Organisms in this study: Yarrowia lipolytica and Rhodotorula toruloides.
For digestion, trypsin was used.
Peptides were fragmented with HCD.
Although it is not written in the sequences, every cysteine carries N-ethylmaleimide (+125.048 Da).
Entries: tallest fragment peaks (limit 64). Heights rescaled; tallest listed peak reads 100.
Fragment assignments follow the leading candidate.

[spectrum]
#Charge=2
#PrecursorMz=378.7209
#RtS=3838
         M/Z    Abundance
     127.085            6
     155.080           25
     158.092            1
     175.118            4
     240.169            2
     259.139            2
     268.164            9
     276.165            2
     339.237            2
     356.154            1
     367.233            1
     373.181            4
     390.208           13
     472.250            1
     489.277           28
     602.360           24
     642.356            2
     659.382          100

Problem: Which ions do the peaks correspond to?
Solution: 175.118 [y1] | 276.165 [y2] | 390.208 [y3] | 489.277 [y4] | 602.360 [y5] | 659.382 [y6] | 155.080 [b2] | 268.164 [b3] | 367.233 [b4] | 158.092 [y1-NH3] | 259.139 [y2-NH3] | 373.181 [y3-NH3] | 472.250 [y4-NH3] | 642.356 [y6-NH3] | 127.085 [a2] | 240.169 [a3] | 339.237 [a4]

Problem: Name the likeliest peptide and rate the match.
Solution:
* PGLVNTR: 0.99

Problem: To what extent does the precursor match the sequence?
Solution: The theoretical value, m/z 378.7218, yields a relative error of -2.3 ppm.

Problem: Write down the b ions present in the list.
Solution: b2, b3 and b4.